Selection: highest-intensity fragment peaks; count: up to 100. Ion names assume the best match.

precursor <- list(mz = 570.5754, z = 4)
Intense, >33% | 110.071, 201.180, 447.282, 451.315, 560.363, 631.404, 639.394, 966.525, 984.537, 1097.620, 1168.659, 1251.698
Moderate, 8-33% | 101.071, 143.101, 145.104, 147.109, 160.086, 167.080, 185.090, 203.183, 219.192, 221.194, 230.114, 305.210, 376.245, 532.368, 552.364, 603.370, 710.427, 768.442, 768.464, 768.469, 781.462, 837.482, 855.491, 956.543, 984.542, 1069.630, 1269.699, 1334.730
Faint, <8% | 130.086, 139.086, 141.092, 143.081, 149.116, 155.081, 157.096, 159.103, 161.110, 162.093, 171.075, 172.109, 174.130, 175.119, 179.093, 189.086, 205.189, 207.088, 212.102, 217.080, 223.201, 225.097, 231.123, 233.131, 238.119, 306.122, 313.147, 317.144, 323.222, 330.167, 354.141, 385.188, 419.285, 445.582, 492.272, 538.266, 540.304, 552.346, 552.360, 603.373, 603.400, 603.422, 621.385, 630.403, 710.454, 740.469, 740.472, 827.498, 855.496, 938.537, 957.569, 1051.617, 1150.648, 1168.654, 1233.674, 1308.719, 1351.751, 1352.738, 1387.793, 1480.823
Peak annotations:
y1 +K(itraq8)	451.315
y2 +T	552.364
y3 +S	639.394
y4 +A	710.427
y5 +A	781.462
b1 +(itraq8)-A	376.245
b2 +A	447.282
b3 +L	560.363
b4 +A	631.404
b5 +H	768.469
b6 +S	855.496
b7 +E	984.542
b8 +I	1097.620
b9 +A	1168.659
b10 +T	1269.699
y3-H2O	621.385
b6-H2O	837.482
b7-H2O	966.525
b8-H2O++	540.304
b9-H2O	1150.648
b10-H2O	1251.698
b11-H2O	1352.738
b12-H2O	1480.823
a2	419.285
a3	532.368
a5	740.469
a6	827.498
a7	956.543
a8	1069.630
int AA	143.081
int ST-H2O	171.075
int ST	189.086
int HS-H2O	207.088
int TQ-H2O	212.102
int SE	217.080
int HS	225.097
int TQ	230.114
int HSE	354.141
Q immonium	101.071
H immonium	110.071
tag ion	305.210
Sequence: (itraq8)-AALAHSEIATTQAASTK(itraq8) (prob. 99%)
Calculated monoisotopic mass: 2278.2742 Da
Explained intensity: 61%
Cleavages seen: 15 of 16
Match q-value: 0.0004
Source protein: Plectin (Plec, Q9QXS1)
Species: Mus musculus
Neutral mass: 2278.272 Da
Order taken from the database: T11-Q12

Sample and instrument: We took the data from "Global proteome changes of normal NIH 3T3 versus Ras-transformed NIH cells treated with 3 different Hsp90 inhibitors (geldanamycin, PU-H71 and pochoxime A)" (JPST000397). Sample organism: Mus musculus. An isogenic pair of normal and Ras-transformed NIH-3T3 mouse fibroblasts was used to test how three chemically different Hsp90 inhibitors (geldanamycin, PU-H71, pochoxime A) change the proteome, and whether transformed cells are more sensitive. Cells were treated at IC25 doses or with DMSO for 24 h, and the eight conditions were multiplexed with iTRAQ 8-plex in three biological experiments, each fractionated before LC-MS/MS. Conditions of this sample: material: cultured fibroblast cells; time: 24 h treatment; medium: DMEM with 10% fetal bovine serum; mixed in run: normal NIH-3T3 and Ras-transformed NIH-3T3 cells treated with vehicle (DMSO), geldanamycin, PU-H71 or pochoxime A. The protease here was trypsin. MS used: TripleTOF 5600.